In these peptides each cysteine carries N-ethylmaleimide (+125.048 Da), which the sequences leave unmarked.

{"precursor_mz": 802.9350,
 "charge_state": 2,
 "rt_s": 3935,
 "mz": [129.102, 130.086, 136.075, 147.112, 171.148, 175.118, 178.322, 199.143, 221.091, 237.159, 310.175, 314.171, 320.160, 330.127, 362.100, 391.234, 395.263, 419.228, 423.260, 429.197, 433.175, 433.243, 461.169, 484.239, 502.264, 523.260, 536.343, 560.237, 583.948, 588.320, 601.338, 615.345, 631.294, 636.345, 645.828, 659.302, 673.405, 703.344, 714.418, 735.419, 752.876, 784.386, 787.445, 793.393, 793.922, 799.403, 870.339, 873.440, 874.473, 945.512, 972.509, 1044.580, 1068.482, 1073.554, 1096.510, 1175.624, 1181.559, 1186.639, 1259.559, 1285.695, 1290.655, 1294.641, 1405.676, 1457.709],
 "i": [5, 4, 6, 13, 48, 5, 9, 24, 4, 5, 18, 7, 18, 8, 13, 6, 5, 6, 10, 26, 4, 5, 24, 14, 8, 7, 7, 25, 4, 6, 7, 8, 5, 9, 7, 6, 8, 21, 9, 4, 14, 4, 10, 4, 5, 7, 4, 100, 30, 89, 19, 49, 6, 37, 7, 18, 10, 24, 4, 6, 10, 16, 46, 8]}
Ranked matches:
  YGVVLTVPGQSTIDR [0.99]
PTMs: none
Chemical formula: C71H117N19O23
Monoisotopic mass: 1603.8570 Da
Cleavages seen: 7 of 14
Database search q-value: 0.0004
Residues the ladder does not order: Y1-G2, P8-D14
Interpreted peaks: 136.08 Y immonium, 175.12 y1, 221.09 b2, 320.16 b3, 391.23 a4, 419.23 b4, 615.35 b6-H2O, 714.42 b7-H2O, 793.92 parent-H2O²⁺, 873.44 y8, 972.51 y9, 1073.55 y10, 1186.64 y11

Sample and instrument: Organisms in this study: Yarrowia lipolytica and Rhodotorula toruloides. Conditions of this sample: strain: IFO0880; material: cells; method: label-free data-dependent acquisition, Orbitrap Fusion Lumos. Peptides were generated by digestion with trypsin. Fragmentation | HCD.